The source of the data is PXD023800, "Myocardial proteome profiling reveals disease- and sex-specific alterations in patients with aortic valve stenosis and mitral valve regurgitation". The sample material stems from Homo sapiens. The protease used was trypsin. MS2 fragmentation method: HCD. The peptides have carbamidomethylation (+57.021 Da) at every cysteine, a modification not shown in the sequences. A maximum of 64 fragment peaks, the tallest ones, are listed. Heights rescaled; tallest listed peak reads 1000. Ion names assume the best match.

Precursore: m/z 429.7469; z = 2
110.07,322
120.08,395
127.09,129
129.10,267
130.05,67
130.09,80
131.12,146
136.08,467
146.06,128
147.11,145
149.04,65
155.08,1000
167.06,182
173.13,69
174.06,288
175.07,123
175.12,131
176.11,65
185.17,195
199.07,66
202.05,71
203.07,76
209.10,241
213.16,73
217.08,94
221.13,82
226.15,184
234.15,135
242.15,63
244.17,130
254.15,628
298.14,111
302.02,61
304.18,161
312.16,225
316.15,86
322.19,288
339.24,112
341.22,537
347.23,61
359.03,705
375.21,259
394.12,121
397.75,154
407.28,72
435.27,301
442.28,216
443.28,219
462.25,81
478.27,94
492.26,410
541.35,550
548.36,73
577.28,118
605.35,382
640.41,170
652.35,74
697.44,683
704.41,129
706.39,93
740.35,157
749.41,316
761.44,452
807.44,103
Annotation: 127.09 [a2]; 155.08 [b2]; 175.12 [y1]; 226.15 [a3]; 254.15 [b3]; 397.75 [precursor-CH4SO²⁺]; 492.26 [y4]; 541.35 [y5-CH4SO]; 605.35 [y5]; 640.41 [y6-CH4SO]; 697.44 [y7-CH4SO]; 704.41 [y6]; 761.44 [y7]
Shortlist:
  PGVIGLM(ox)R, high, 99%
Theoretical neutral mass: 857.4793 Da
Precursor mass error: -0.1 ppm
Intensity explained: 37%
Bond coverage: 5 of 7
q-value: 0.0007
Protein: Titin (TTN, Q8WZ42)
Residues: 12187-12194
Organism: Homo sapiens
Specificity: one end was not made by the enzyme